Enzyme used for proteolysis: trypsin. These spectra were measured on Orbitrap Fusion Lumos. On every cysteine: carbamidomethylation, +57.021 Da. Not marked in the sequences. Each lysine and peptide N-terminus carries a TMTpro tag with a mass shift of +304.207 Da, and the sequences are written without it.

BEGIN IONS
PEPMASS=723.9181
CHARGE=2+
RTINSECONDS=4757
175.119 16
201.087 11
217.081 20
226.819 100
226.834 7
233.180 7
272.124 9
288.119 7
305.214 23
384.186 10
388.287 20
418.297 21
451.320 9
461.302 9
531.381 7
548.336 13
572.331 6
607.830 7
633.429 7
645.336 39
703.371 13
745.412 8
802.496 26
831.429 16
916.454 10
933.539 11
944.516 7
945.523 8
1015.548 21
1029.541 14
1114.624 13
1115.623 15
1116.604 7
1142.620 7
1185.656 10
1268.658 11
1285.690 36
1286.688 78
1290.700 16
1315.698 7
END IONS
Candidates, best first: {"IIGVDMLPER": "very high, 99%"}
Error: -1.4 ppm; Share of listed intensity explained: 27%; Cleavages seen: 5 of 9; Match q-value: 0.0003; Order taken from the database: G3-D5, L7-E9
Matched peaks: y1 175.119, int. GVD 272.124, cleaved tag 305.214, y3-17 384.186, b1 418.297, b2 531.381, y5 645.336, b5 802.496, y8 916.454, b6 933.539, y9 1029.541